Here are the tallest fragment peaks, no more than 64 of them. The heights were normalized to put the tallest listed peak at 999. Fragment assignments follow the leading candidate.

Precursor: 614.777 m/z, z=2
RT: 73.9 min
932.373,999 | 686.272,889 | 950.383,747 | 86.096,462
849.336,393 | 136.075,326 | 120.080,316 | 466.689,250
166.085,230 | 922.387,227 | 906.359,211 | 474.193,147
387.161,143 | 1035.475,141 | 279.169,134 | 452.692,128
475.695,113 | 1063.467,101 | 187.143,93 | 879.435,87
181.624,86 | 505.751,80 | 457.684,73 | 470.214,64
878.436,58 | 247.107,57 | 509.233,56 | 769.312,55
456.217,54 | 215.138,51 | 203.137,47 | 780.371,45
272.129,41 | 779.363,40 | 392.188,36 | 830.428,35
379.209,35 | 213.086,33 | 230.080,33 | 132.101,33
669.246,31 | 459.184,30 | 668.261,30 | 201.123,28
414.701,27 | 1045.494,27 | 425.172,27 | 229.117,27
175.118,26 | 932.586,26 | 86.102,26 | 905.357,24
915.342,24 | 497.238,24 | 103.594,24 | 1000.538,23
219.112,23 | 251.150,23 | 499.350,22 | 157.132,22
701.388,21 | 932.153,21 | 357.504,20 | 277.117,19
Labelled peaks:
* 166.09 = y1
* 279.17 = y2
* 387.16 = b3
* 474.19 = b4
* 686.27 = b6
* 849.34 = b7
* 425.17 = b7++
* 950.38 = b8
* 475.70 = b8++
* 1063.47 = b9
* 668.26 = b6-H2O
* 669.25 = b6-NH3
* 932.37 = b8-H2O
* 466.69 = b8-H2O++
* 922.39 = a8
* 1035.48 = a9
* 187.14 = int(TI-CO)
* 213.09 = int(PD)
* 215.14 = int(TI)
* 86.10 = imm. L/I
* 120.08 = imm. F
* 136.08 = imm. Y
Candidate sequences:
- RDDSPDYTIF - 99%
Modifications: none
Formula: C54H77N13O20
Share of listed intensity explained: 76%
Cleavages seen: 6 of 9
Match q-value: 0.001

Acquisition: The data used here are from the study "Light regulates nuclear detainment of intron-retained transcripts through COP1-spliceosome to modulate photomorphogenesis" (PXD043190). In terms of species, the sample is from Arabidopsis thaliana. Sample details: genotype: DCS2 overexpression (YFP tag); treatment: immunoprecipitation bait DCS2 (YFP tag). Cleaved with trypsin. Which instrument and fragmentation? Orbitrap Fusion and HCD.